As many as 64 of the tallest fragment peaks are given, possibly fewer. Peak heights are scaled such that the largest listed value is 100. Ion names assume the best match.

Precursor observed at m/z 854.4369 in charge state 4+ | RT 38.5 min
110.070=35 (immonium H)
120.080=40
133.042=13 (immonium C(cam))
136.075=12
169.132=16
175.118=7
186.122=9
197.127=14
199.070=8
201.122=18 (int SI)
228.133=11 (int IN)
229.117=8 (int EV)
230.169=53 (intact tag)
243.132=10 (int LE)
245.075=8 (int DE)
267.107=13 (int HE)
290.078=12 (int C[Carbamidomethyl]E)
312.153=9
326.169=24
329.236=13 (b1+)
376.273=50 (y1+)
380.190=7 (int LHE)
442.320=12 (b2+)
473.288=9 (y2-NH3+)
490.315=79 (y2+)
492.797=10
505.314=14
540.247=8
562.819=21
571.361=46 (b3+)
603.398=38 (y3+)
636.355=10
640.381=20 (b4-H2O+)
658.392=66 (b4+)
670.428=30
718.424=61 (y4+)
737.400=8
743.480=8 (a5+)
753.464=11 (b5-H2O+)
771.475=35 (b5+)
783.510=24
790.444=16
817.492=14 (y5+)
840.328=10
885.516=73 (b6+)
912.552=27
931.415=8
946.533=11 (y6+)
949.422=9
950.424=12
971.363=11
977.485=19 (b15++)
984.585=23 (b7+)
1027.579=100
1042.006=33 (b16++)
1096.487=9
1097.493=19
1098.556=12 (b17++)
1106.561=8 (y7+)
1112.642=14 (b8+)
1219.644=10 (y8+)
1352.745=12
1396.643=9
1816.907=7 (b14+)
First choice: [TMT6plex]-VLESINVQMDEDTLHEILC[Carbamidomethyl]EVDLNK[TMT6plex], probability 99%
Mods: a TMT 6/10/11-plex tag on the N-terminus, carbamidomethylation on C19 and a TMT 6/10/11-plex tag on K25 | Explained intensity: 63% | Precursor neutral mass: 3413.718 Da

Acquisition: Digested with trypsin. Tandem mass spectra were obtained by HCD.